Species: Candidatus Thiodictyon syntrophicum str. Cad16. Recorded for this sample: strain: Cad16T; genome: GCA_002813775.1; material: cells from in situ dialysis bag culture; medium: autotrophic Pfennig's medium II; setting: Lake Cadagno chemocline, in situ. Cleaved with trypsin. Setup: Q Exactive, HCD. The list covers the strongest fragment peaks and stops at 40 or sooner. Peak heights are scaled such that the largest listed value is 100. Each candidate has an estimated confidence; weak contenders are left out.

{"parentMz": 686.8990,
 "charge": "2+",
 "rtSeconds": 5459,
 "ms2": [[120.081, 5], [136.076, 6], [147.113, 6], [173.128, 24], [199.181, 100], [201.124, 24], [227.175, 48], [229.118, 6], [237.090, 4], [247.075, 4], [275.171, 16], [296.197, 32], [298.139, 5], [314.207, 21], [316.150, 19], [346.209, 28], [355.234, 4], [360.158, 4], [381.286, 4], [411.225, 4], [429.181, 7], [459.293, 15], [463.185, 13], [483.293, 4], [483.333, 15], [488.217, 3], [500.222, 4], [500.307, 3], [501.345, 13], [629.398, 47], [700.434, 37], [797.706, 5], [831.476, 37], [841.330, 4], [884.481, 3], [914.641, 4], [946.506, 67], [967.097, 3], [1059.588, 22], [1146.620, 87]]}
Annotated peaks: 147.113 y1 | 199.181 a2 | 201.124 y2-NH3 | 227.175 b2 | 229.118 internal-LD | 247.075 internal-DM | 275.171 y3 | 296.197 b3-H2O | 298.139 internal-SLD-H2O | 314.207 b3 | 316.150 internal-SLD | 346.209 y4 | 355.234 internal-AGLI | 360.158 internal-LDM | 459.293 y5 | 629.398 y7 | 700.434 y8 | 831.476 y9 | 946.506 y10 | 1059.588 y11 | 1146.620 y12
Proposed peptide: LLSLDMAGLIAGAK
ID confidence: near certain
Backbone bonds with an ion: 10 of 13
From protein: Chaperone protein ClpB (clpB, A0A2K8U632)
Protein positions: 238-251
Protein's organism: Candidatus Thiodictyon
Stretches of unproven order: G8-L9, G12-A13